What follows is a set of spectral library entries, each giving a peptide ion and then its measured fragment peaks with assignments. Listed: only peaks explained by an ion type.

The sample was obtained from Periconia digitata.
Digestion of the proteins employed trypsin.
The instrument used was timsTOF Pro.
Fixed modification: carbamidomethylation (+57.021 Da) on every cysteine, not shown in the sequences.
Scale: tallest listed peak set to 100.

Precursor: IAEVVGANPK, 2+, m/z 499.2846
```text
244.161	5 <y2>
314.169	16 <b3>
342.177	7 <internal VGAN>
413.238	6 <b4>
429.239	4 <y4>
469.232	5 <y5-NH3>
486.261	32 <y5>
585.328	100 <y6>
667.366	3 <y7-NH3>
684.400	52 <y7>
795.418	2 <y8-H2O>
796.421	18 <y8-NH3>
813.443	99 <y8>
866.468	8 <y9-H2O>
884.478	83 <y9>
```
How sure: very strong